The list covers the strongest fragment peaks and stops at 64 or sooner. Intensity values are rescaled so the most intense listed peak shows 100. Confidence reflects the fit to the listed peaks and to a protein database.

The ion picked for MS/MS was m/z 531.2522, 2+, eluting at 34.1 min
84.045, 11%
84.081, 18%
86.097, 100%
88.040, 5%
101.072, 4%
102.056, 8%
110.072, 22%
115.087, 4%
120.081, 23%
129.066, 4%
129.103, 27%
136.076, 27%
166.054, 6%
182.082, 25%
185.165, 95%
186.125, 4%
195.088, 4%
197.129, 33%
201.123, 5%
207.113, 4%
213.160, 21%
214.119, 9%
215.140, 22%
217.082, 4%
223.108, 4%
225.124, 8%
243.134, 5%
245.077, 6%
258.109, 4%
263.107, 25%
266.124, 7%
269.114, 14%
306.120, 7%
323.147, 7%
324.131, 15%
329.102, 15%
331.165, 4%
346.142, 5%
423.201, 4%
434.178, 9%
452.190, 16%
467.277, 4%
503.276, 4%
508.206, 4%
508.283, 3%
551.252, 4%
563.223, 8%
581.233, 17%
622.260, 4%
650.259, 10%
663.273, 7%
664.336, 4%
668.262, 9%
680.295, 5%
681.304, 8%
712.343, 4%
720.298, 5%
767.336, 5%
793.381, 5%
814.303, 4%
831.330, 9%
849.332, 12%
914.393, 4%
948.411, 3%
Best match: LVEGHQESY
Estimated probability: 0.99
Elemental formula: C46H68N12O17
Calculated monoisotopic mass: 1060.4825 Da
Matched intensity: 57%
Backbone bonds with an ion: 7 of 8
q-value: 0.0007
From protein: RUS family member 1 (RUSF1, Q96GQ5)
Species: Homo sapiens
Precursor neutral mass: 1060.490 Da
Order not shown by the fragments: H5-Q6
Peak annotations: 182.082 -> y1, 269.114 -> y2, 663.273 -> y5, 720.298 -> y6, 849.332 -> y7, 948.411 -> y8, 213.160 -> b2, 664.336 -> b6, 793.381 -> b7, 508.206 -> y4-H2O, 831.330 -> y7-H2O, 185.165 -> a2, 195.088 -> int GH, 217.082 -> int ES, 258.109 -> int QE, 266.124 -> int HQ, 306.120 -> int EGH-H2O, 323.147 -> int GHQ, 324.131 -> int EGH, 423.201 -> int VEGH, 452.190 -> int EGHQ, 84.045 -> immonium E-H2O, 86.097 -> immonium L/I, 101.072 -> immonium Q, 102.056 -> immonium E, 110.072 -> immonium H, 136.076 -> immonium Y

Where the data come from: organism=Homo sapiens. Prep note: protease digestion skipped. The instrument in this experiment was orbitrap.